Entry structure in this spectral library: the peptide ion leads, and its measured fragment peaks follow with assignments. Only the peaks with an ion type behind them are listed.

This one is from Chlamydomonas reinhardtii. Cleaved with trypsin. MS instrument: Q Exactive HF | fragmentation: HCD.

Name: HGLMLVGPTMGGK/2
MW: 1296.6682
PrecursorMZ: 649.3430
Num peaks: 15
104.053 20 imm M
110.071 100 imm H
129.102 23 y1-H2O
130.086 19 y1-NH3
147.113 25 y1
167.092 9 a2
195.087 47 b2
256.127 14 GPT internal
261.156 29 y3
290.163 10 b3-H2O
308.171 16 b3
392.199 13 y4
439.216 10 b4
552.305 10 b5
647.312 19 y7
Confidence in the match: high

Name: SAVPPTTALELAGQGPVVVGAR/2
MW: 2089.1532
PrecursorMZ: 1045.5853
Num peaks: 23
158.092 21 y1-NH3
159.076 34 b2
169.134 30 VP-CO internal
175.118 100 y1
195.113 20 PP internal
197.129 39 VP internal
240.134 19 b3-H2O
254.149 17 GPV internal
296.161 27 PPT internal
303.178 29 y3
402.246 28 y4
468.247 22 PPTTA internal
754.455 40 y8
917.018 33 y19 2+
939.537 66 y10
1010.574 69 y11
1123.654 71 y12
1252.713 57 y13
1365.800 48 y14
1436.844 35 y15
1537.880 47 y16
1638.929 24 y17
1735.963 49 y18
Confidence in the match: high

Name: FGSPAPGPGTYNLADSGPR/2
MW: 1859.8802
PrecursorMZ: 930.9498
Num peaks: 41
136.075 11 imm Y
141.102 20 PA-CO internal
155.081 30 PG internal
157.097 9 SP-CO internal
158.092 13 y1-NH3
167.082 7 SP-H2O internal
169.097 26 PA internal
175.119 66 y1
185.092 20 SP internal
205.097 21 b2
212.103 6 GPG internal
228.135 10 NL internal
238.119 22 SPA-H2O internal
255.144 18 y2-NH3
256.128 28 SPA internal
272.172 20 y2
274.119 11 b3-H2O
292.129 12 b3
309.157 8 PGPG internal
312.164 7 y3-NH3
313.150 38 GSPA internal
329.193 6 y3
389.182 6 b4
391.197 6 YNL internal
416.225 100 y4
460.223 7 b5
531.252 14 y5
602.286 26 y6
615.299 6 y12-H2O 2+
624.300 29 y12 2+
701.344 13 y14 2+
701.845 16 y14 2+ iso1
715.370 14 y7
812.390 6 y8-NH3
829.416 28 y8
992.479 27 y9
1093.532 11 y10
1150.543 17 y11
1247.605 31 y12
1304.621 27 y13
1401.680 70 y14
Confidence in the match: high

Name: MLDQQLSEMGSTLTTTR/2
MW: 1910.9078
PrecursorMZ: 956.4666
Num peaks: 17
158.093 18 y1-NH3
175.119 100 y1
217.137 79 a2
245.133 45 b2
259.140 13 y2-NH3
276.167 14 y2
360.156 13 b3
372.151 19 DQQ internal
478.264 18 y4
485.235 15 LDQQ internal
836.447 31 y8
949.485 12 y9-H2O
967.493 37 y9
1096.535 14 y10
1183.571 52 y11
1296.659 36 y12
1424.696 21 y13
Confidence in the match: high